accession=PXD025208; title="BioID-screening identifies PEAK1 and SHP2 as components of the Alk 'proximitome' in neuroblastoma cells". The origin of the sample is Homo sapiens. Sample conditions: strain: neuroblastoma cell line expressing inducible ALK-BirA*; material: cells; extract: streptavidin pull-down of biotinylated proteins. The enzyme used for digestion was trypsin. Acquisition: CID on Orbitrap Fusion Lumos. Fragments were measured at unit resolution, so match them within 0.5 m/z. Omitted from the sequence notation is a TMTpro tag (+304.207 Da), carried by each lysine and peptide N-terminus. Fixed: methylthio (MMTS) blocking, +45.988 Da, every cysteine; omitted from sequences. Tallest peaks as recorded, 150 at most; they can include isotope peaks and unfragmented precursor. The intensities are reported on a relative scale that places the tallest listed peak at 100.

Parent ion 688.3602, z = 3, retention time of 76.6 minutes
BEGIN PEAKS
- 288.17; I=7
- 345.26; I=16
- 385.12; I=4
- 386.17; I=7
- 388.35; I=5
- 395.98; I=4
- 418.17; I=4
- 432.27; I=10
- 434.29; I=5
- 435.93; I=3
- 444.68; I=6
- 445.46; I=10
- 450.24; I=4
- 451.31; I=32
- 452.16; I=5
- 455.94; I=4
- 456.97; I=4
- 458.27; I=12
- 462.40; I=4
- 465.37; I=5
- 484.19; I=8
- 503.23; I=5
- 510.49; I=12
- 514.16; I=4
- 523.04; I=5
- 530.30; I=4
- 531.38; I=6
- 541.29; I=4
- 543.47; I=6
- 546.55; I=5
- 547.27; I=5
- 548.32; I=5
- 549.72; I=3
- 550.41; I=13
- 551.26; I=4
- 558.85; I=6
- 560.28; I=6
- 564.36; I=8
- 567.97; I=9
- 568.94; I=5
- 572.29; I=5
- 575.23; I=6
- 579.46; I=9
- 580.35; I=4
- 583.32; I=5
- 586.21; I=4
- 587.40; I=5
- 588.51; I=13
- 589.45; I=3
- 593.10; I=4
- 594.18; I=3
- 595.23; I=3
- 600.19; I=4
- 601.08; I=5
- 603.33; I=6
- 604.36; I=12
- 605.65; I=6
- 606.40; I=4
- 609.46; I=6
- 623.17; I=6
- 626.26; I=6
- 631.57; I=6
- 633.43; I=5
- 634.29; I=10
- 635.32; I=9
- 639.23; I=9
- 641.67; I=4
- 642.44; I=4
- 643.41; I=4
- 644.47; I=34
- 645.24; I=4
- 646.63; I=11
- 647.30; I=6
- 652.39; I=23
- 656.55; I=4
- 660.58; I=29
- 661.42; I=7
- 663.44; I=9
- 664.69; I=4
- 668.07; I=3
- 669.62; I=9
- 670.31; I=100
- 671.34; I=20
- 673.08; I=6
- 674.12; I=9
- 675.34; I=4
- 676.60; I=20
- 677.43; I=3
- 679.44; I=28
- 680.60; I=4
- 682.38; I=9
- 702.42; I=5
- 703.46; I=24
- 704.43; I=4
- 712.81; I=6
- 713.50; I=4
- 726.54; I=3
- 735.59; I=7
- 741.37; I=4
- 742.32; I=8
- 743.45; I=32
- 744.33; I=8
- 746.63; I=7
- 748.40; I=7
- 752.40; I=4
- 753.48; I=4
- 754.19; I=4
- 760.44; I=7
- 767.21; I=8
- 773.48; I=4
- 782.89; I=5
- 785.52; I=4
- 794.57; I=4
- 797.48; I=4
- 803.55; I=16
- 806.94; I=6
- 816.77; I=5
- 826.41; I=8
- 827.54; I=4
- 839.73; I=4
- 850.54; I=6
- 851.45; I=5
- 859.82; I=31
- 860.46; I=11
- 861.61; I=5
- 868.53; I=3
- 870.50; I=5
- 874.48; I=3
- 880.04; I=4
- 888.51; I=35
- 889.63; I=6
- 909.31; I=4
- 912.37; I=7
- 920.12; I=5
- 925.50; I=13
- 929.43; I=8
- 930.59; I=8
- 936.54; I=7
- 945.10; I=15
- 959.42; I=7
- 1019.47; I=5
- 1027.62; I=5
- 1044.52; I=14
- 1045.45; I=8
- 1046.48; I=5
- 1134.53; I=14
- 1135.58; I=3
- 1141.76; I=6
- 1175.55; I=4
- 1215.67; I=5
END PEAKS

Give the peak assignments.
288.17 = y2+, 345.26 = y3+, 434.29 = b1+, 458.27 = y4+, 547.27 = b2+, 567.97 = b8++, 572.29 = y5+, 579.46 = y10-H2O++, 588.51 = y10++, 604.36 = b3+, 652.39 = y11++, 682.38 = precursor-H2O+++, 703.46 = b4+, 704.43 = b4+ iso1, 743.45 = y7+, 744.33 = y7+ iso1, 760.44 = b5+, 803.55 = b12++, 859.82 = b13++, 888.51 = b6+ or b14++, 929.43 = y8+, 945.10 = b15++, 1019.47 = b7+, 1044.52 = y9+, 1045.45 = y9+ iso1, 1134.53 = b8+, 1135.58 = b8+ iso1, 1175.55 = y10+

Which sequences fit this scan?
ELGVGQMDWGNNLGLR
Match probability: 99%
Next best: n/a

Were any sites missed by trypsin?
No site was missed.

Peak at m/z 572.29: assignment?
The annotation at m/z 572.29 is y5+, which stands for the last 5 residues (NLGLR), charge 1+.